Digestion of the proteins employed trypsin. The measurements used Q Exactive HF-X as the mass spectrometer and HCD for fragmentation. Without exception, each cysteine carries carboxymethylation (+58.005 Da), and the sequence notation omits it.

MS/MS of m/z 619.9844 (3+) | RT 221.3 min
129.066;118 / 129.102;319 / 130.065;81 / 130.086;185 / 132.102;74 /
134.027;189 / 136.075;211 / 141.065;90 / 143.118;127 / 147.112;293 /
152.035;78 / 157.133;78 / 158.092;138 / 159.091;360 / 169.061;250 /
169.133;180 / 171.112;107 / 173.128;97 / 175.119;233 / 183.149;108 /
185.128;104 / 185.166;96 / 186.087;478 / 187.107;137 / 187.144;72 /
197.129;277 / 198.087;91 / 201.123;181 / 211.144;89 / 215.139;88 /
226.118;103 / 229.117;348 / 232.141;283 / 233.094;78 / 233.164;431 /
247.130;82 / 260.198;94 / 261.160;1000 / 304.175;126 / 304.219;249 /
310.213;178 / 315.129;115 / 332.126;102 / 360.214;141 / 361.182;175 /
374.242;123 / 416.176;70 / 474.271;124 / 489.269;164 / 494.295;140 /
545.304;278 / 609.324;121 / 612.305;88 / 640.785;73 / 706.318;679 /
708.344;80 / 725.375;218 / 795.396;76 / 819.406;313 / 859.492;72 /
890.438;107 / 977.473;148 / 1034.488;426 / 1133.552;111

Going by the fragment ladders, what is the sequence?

At charge 3+, a precursor m/z of 619.9844 gives a neutral mass of 1856.931 Da.

With water plus a proton (19.018) as the starting point, the y ladder from the C-terminus reads:
y1 175.119: +156.101 = R
y2 232.141: +57.022 = G
y3 361.182: +129.041 = E
y4 474.271: +113.089 = L/I
y5 545.304: +71.033 = A
y6 706.318: +161.014 = C(+58.01)
y7 819.406: +113.088 = L/I
y8 890.438: +71.032 = A
y9 977.473: +87.035 = S
y10 1034.488: +57.015 = G
y11 1133.552: +99.064 = V
From the final y ion to the full peptide (MH+): 724.39 = unidentified residues

The b ions, taken from the N-terminus, build up from a proton (1.007):
b2 186.087: +185.080 = a gap that may be A + N, or G + Q (this step gives no order)
b3 315.129: +129.042 = E
b4 416.176: +101.047 = T
b6 612.305: +196.129 = a gap that may be P + V (this step gives no order)
b7 725.375: +113.070 = L/I

So far the sequence reads [185.080 Da]ET[196.129 Da]LVGSALCALEGR, with masses in place of the unread parts. Any L could be I.

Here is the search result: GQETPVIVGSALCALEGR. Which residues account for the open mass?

Gap 185.080 -> GQ (185.080)
Gap 196.129 -> PV (196.121)
The whole peptide comes to 1856.930 Da, against 1856.931 measured.

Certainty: 0.99
Fragment ions:
y(6)	706.318
b(2)	186.087
y(10)	1034.488
y(7)	819.406
y(2)	232.141
y(5)	545.304
b(2)-17	169.061
y(1)	175.119
b(7)	725.375
internal PVI	310.213
y(3)	361.182
y(9)	977.473
a(2)	158.092
y(4)	474.271
b(3)	315.129
y(11)	1133.552
y(8)	890.438
b(6)	612.305
b(7)-17	708.344
b(4)	416.176